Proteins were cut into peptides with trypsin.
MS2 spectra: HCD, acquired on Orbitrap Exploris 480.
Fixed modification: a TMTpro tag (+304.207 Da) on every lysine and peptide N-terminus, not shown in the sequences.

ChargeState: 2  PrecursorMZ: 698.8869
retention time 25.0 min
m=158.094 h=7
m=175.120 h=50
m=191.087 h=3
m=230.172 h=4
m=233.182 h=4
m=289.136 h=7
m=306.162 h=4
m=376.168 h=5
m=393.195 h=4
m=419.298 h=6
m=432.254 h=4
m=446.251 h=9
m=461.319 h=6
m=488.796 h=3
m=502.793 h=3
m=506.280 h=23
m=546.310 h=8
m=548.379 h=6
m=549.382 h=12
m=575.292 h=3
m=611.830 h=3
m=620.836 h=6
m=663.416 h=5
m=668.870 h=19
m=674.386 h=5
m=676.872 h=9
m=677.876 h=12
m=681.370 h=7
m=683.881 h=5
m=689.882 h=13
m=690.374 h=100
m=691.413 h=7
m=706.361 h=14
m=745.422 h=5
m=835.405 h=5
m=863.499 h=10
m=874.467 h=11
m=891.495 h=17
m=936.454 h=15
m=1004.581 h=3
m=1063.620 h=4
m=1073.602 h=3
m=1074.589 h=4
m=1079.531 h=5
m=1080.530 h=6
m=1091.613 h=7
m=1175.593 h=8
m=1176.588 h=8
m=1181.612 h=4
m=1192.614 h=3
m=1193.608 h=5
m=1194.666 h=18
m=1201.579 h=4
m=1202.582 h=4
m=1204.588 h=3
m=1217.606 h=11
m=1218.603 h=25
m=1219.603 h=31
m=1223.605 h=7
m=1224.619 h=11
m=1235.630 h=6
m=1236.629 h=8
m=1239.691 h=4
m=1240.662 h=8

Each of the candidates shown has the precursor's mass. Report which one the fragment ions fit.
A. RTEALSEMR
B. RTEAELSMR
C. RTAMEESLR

Candidate B.

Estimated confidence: 99%
Peak labels: y1-NH3 (158.094), y1 (175.120), y2-NH3 (289.136), y2 (306.162), y3-NH3 (376.168), y3 (393.195), b5 2+ (446.251), b1 (461.319), b6 2+ (502.793), y4 (506.280), b7 2+ (546.310), b8 2+ (611.830), a3 (663.416), b3-NH3 (674.386), parent-H2O 2+ (689.882), parent-NH3 2+ (690.374), b3 (691.413), y6 (706.361), b4-NH3 (745.422), y7 (835.405), a5 (863.499), b5-NH3 (874.467), b5 (891.495), y8 (936.454), b6 (1004.581), a7 (1063.620), b7-H2O (1073.602), b7-NH3 (1074.589), b7 (1091.613)